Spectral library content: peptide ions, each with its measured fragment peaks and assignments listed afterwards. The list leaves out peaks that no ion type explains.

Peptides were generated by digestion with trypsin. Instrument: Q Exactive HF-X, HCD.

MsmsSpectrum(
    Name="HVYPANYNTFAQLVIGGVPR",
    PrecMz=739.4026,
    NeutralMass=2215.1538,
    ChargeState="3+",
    mz_values=[120.08, 136.08, 272.18, 428.27, 485.29, 521.75, 530.75, 595.28, 598.38, 682.34, 697.45, 760.38, 810.53, 938.59, 1009.63],
    intensity_values=[100, 23, 46, 25, 91, 25, 40, 27, 89, 21, 70, 22, 37, 28, 28],
    ann=["immonium F", "immonium Y", "y2", "y4", "y5", "b9-H2O 2+", "b9 2+", "b10-H2O 2+", "y6", "b6", "y7", "b13 2+", "y8", "y9", "y10"]
)
Certainty: 0.99

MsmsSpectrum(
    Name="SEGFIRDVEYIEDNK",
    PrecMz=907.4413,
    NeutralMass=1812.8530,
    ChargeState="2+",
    mz_values=[129.10, 136.08, 147.11, 244.13, 261.16, 376.19, 505.23, 799.41, 898.94, 1033.51, 1196.57, 1309.66, 1438.70, 1553.73],
    intensity_values=[74, 18, 34, 18, 100, 41, 40, 25, 32, 34, 36, 39, 31, 51],
    ann=["y1-H2O", "immonium Y", "y1", "y2-NH3", "y2", "y3", "y4", "y13 2+", "prec-NH3 2+", "b9", "b10", "b11", "b12", "b13"]
)
Certainty: 0.90